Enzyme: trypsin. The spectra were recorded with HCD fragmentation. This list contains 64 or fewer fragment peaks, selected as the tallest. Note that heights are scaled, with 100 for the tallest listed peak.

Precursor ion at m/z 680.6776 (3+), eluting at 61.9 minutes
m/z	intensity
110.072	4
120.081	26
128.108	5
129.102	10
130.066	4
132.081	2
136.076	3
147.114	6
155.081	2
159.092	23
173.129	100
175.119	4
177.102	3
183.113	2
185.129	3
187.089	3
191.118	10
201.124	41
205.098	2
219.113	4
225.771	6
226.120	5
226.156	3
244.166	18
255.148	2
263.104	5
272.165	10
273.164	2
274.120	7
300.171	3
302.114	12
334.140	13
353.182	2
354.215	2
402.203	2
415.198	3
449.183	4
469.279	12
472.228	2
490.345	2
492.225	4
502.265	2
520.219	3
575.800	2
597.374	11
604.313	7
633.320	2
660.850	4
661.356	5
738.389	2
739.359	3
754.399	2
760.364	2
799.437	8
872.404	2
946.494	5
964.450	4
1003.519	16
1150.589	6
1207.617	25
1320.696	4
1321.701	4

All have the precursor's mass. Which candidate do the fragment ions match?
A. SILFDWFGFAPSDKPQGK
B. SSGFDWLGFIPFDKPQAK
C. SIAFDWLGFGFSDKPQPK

Result: C, SIAFDWLGFGFSDKPQPK.

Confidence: 0.99
Annotated peaks: 147.11: y1; 244.17: y2; 469.28: y4; 597.37: y5; 799.44: y7; 946.49: y8; 1003.52: y9; 502.27: y9++; 1150.59: y10; 575.80: y10++; 1207.62: y11; 604.31: y11++; 1320.70: y12; 660.85: y12++; 201.12: b2; 272.17: b3; 129.10: y1-H2O; 226.16: y2-H2O; 354.22: y3-H2O; 183.11: b2-H2O; 173.13: a2; 177.10: int. GF-CO; 185.13: int. IA; 191.12: int. AF-CO; 205.10: int. GF; 219.11: int. AF; 226.12: int. PQ; 263.10: int. FD; 274.12: int. DW-CO; 300.17: int. WL; 302.11: int. DW; 334.14: int. AFD; 415.20: int. DWL; 449.18: int. FDW; 520.22: int. AFDW; 120.08: Imm-F; 159.09: Imm-W; 661.36: y12++ M+1; 1321.70: y12 M+1